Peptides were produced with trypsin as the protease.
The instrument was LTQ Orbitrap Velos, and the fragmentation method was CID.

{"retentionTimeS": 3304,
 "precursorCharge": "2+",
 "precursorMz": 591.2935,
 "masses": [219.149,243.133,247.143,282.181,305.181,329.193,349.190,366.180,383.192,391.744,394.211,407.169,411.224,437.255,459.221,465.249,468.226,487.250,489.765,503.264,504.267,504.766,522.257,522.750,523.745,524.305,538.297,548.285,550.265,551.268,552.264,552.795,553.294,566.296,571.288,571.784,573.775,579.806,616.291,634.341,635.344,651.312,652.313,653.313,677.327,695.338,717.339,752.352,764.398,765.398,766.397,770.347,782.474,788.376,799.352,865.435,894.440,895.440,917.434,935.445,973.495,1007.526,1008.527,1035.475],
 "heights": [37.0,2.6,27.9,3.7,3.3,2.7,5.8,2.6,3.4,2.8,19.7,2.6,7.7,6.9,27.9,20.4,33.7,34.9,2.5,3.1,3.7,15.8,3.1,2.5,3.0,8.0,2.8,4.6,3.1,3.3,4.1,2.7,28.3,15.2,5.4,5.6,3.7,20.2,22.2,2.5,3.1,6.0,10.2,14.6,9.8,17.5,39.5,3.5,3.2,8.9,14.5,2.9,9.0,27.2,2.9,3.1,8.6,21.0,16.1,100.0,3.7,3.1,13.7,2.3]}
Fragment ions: 487.250: y4, 616.291: y5, 717.339: y6, 788.376: y7, 935.445: y8, 468.226: y8 2+, 247.143: b2, 394.211: b3, 465.249: b4, 566.296: b5, 695.338: b6, 1035.475: b9, 917.434: y8-H2O, 459.221: y8-H2O 2+, 548.285: b5-H2O, 677.327: b6-H2O, 219.149: a2, 437.255: a4, 538.297: a5
Candidates, best first: {"FVFATEPNEK": "99%"}
Elemental formula: C55H80N12O17 | Monoisotopic mass: 1180.5764 Da | Mass error: -3.4 ppm | Explained intensity: 62% | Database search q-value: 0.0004 | Neutral mass: 1180.572 Da | Residues the ladder does not order: F1-V2, P7-E9